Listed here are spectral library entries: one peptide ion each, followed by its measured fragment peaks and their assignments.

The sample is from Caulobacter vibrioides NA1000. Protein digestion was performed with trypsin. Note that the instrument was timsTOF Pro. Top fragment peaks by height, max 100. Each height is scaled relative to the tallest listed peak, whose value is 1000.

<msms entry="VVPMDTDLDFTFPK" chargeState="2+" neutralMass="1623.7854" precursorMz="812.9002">
<mz>244.161 344.125 391.231 445.179 560.196 560.215 639.349 645.287 673.279 754.376 788.311 867.457 1018.420 1083.537 1198.565 1329.589 1408.637 1426.653 1525.727</mz>
<relInt>22 34 15 13 28 14 27 10 14 15 19 22 10 15 71 20 47 1000 16</relInt>
<ann>"y2+" "int(PMD)" "y3+" "" "" "" "y5+" "" "" "y6+" "" "y7+" "" "y9+" "y10+" "y11+" "y12-H2O+" "y12+" "y13+"</ann>
</msms>
How sure: 99%

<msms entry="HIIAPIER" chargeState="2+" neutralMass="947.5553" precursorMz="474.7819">
<mz>113.962 206.124 223.146 223.153 223.206 226.115 251.141 270.150 319.227 322.186 346.224 357.213 364.233 368.938 374.920 395.260 400.221 408.263 411.221 435.272 436.176 438.246 472.274 479.257 486.910 497.269 498.262 498.278 514.296 526.297 532.323 567.332 568.304 568.328 585.334 585.378 645.411 652.413 663.371 681.392 698.419 708.445 709.398 793.471 811.502 816.572</mz>
<relInt>28 16 80 66 12 24 47 25 13 37 52 21 144 12 15 40 19 11 52 41 22 19 24 10 12 60 21 40 73 14 16 17 27 20 241 15 15 11 17 19 1000 16 17 13 477 12</relInt>
<ann>"" "" "" "a2+" "" "" "" "" "" "" "b3-H2O+" "" "b3+" "" "" "" "y3-NH3+" "" "int(APIE)" "b4+" "" "" "" "" "" "y4-NH3+" "" "" "y4+" "" "b5+" "" "y5-NH3+" "" "y5+" "" "b6+" "" "" "y6-NH3+" "y6+" "" "" "" "y7+" ""</ann>
</msms>
How sure: 99%

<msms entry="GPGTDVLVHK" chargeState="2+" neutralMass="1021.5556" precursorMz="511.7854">
<mz>239.112 255.141 266.163 277.157 281.075 284.168 307.158 318.164 332.186 338.106 347.157 359.164 383.189 383.241 386.102 388.102 389.111 392.149 401.070 403.214 410.217 417.627 419.729 422.951 431.608 432.694 433.643 435.697 439.072 444.206 446.184 453.155 458.273 461.295 465.658 470.228 474.213 479.257 479.701 482.676 487.190 490.243 492.282 493.771 494.275 495.685 496.318 496.718 503.734 520.252 522.247 527.249 552.292 558.253 560.125 575.296 590.321 595.386 595.403 605.302 608.333 611.346 615.336 622.318 631.316 646.280 682.375 691.166 692.419 696.325 705.249 710.420 710.439 711.422 721.375 733.218 738.328 749.384 753.469 761.356 777.238 796.397 799.365 804.369 806.396 806.427 811.459 812.478 812.582 832.453 850.475 868.486 869.579 876.456 891.451 913.442 946.344 965.538 970.512 1004.552</mz>
<relInt>106 73 161 65 66 405 69 118 87 90 73 71 89 167 86 85 126 73 120 75 77 85 129 87 74 109 67 66 93 77 96 66 65 73 66 75 105 75 86 350 71 75 66 206 511 151 344 89 129 67 89 69 315 71 75 85 129 184 82 93 71 249 73 198 188 79 81 79 116 69 69 155 101 248 67 85 71 66 90 104 73 83 73 85 82 289 124 89 81 145 258 1000 100 100 82 81 253 959 148 592</relInt>
<ann>"" "" "y2-H2O+" "" "" "y2+" "" "" "" "" "" "" "" "y3+" "" "" "" "" "" "" "" "" "" "" "" "" "" "" "" "" "" "" "" "" "" "" "" "" "" "" "" "" "" "" "" "" "y4+" "" "" "" "" "b6+" "" "" "" "" "" "y5+" "" "" "" "" "" "b7-H2O+" "" "" "" "" "y6-H2O+" "" "" "y6+" "" "" "b8-H2O+" "" "" "" "" "" "" "" "" "" "" "" "y7+" "" "" "" "y8-H2O+" "y8+" "" "b9+" "" "" "" "y9+" "" ""</ann>
</msms>
How sure: 99%

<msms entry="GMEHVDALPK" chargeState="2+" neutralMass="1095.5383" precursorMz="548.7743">
<mz>209.131 215.102 226.151 244.143 244.163 267.107 283.208 318.113 334.149 349.172 352.157 390.673 398.145 413.201 423.194 425.174 426.789 427.177 428.172 428.292 429.275 431.200 431.282 437.222 445.736 446.238 455.167 455.182 457.163 457.176 463.190 466.876 500.208 502.708 508.285 509.287 510.216 511.261 520.262 520.299 520.761 525.277 526.246 526.279 534.216 536.281 537.224 537.278 540.276 541.269 543.307 551.232 554.236 556.242 591.256 606.242 612.232 612.249 623.269 624.302 637.330 639.326 641.235 642.252 642.381 643.417 647.230 665.314 668.304 669.241 669.263 672.261 683.281 712.301 714.320 716.330 722.333 722.353 726.321 727.327 736.314 740.301 740.347 754.310 755.335 779.436 782.348 809.398 810.371 825.394 828.386 835.385 853.318 853.386 871.391 890.469 908.488 969.427 1059.513 1096.542</mz>
<relInt>21 14 14 19 167 45 24 12 21 23 99 17 27 33 67 12 17 50 56 48 13 13 13 15 15 25 164 39 28 24 19 12 21 18 25 27 13 29 15 19 25 16 44 22 32 63 19 41 42 31 116 55 90 21 18 15 36 16 14 23 18 16 15 22 148 17 13 49 38 15 195 22 42 45 13 19 25 15 14 20 36 483 14 22 16 428 29 13 13 108 16 15 29 273 16 13 115 16 13 1000</relInt>
<ann>"" "int(VD)" "" "" "y2+" "int(EH)" "" "b3+" "" "" "int(HVD)" "" "int(MEH)" "" "int(HVDA)" "" "" "a4+" "" "y4+" "" "" "" "" "y8-H2O++" "y8-NH3++" "b4+" "" "" "" "" "" "" "" "" "" "" "y9-H2O++" "y9++" "" "" "" "" "y5-NH3+" "" "" "" "" "" "" "y5+" "" "b5+" "" "" "" "" "" "" "" "" "" "" "" "y6+" "" "" "" "" "" "b6+" "" "" "a7+" "" "" "" "" "" "" "" "b7+" "" "" "" "y7+" "" "" "" "a8+" "" "b8-H2O+" "" "b8+" "" "y8-H2O+" "y8+" "" "" "p+"</ann>
</msms>
How sure: 99%